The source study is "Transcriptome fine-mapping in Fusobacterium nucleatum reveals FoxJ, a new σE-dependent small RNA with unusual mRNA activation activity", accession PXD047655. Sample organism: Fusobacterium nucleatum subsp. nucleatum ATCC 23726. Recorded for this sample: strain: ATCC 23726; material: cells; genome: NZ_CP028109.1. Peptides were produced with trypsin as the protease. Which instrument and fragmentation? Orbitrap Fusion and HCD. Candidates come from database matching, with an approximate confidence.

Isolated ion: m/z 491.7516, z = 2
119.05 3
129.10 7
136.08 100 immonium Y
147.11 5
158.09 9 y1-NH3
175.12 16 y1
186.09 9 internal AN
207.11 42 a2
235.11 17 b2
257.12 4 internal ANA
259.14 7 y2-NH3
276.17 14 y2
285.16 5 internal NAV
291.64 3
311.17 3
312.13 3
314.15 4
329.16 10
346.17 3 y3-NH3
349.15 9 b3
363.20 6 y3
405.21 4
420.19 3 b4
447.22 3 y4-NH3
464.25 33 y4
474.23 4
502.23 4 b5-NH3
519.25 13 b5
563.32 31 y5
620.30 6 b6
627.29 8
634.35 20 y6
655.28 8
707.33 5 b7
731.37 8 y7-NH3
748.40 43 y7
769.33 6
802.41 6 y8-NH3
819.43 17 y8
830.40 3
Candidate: YANAVTSTR (very strong, 99%)
PTMs: none
Elemental formula: C41H67N13O15
Theoretical neutral mass: 981.4880 Da
Matched intensity: 86%
Bond coverage: 8 of 8
Neutral mass: 981.489 Da
Order taken from the database: none
Apparently also in the isolation window: GRDYYNSTNETR (3+, m/z 492.56): 329.16 = b3 | 405.21 = y3 | 655.28 = b5 | 769.33 = b6